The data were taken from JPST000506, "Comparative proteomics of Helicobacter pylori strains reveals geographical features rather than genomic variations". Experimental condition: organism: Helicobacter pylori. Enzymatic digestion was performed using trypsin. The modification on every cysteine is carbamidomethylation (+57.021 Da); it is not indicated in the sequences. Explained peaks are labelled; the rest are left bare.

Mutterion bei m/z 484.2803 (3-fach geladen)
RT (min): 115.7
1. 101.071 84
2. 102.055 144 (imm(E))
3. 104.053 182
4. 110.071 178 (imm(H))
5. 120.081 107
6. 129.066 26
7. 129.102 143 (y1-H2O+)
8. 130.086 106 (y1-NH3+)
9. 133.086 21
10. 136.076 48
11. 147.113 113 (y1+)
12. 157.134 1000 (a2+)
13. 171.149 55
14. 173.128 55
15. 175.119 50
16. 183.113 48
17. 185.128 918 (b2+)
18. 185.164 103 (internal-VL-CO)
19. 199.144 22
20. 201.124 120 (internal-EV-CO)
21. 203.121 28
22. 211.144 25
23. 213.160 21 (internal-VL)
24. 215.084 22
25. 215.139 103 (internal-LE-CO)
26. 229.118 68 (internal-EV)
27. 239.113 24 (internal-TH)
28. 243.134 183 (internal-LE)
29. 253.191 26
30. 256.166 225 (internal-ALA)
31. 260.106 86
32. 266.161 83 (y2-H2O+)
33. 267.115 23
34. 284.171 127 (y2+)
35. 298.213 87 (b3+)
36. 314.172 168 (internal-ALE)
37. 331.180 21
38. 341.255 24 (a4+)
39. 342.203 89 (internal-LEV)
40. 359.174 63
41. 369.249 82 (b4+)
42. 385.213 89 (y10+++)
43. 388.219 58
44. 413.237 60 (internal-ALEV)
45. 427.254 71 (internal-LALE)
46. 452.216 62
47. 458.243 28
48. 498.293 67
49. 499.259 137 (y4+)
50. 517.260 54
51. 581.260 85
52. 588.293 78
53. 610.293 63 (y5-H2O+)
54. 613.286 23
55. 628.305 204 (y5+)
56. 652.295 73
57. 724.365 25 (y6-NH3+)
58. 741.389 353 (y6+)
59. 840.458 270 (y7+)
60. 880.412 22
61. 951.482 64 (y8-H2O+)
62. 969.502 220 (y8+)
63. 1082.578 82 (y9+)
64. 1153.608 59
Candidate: IALALEVLENTHK - almost certain
Mods: none
Explained intensity: 78%
Cleavages seen: 10 of 12
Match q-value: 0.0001
Protein match: DNA repair protein RecN (recN, O25943)
Location: 228-240
Organism: Helicobacter pylori